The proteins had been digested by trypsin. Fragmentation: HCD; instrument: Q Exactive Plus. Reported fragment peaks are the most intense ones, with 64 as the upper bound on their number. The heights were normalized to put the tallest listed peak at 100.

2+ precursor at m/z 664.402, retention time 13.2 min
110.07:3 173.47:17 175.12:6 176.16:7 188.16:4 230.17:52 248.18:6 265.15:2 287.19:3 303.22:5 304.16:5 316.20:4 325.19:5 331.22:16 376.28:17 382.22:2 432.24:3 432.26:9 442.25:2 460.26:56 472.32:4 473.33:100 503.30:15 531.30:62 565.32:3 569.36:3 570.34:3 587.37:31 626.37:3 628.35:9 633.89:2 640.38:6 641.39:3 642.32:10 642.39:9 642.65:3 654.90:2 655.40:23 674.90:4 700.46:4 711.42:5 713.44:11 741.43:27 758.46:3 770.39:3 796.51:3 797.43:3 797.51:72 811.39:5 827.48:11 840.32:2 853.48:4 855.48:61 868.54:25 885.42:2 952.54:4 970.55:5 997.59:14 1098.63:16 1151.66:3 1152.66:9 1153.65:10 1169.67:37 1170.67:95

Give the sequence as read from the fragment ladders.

Neutral precursor mass: 1326.789 Da, from m/z 664.402 at charge 2+.

y series, read from the C-terminus, starting from water plus a proton (19.018):
y1 376.28: +357.26 = K(+229.16)
y2 473.33: +97.05 = P
y3 587.37: +114.04 = N
y4 700.46: +113.09 = L/I
y5 797.51: +97.05 = P
y6 868.54: +71.03 = A
y7 997.59: +129.05 = E
Beyond the last y ion, up to the whole peptide (MH+): 330.21 = T with the terminal +229.16

b ladder, starting at 1.007 for a proton, read from the N-terminus:
b1 331.22: +330.21 = T with the terminal +229.16
b2 460.26: +129.04 = E
b3 531.30: +71.04 = A
b4 628.35: +97.05 = P
b5 741.43: +113.08 = L/I
b6 855.48: +114.05 = N
Subtracting water and the last b ion from MH+: 454.31 = a gap, perhaps K(+229.16) + P

So the match is (tmt)-TEAPINPK(tmt), and its mass works out to 1326.791 Da. The masses do not tell L from I, so that choice is not read from the ladders.

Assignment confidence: secure, 99%
Peak labels: 230.17 cleaved tag, 303.22 a_1+, 325.19 internal-PIN, 331.22 b_1+, 376.28 y_1+, 432.26 a_2+, 442.25 b_2-H2O+, 460.26 b_2+, 473.33 y_2+, 503.30 a_3+, 531.30 b_3+, 569.36 y_3-H2O+, 570.34 y_3-NH3+, 587.37 y_3+, 628.35 b_4+, 655.40 parent-H2O++, 700.46 y_4+, 713.44 a_5+, 741.43 b_5+, 797.51 y_5+, 827.48 a_6+, 855.48 b_6+, 868.54 y_6+, 997.59 y_7+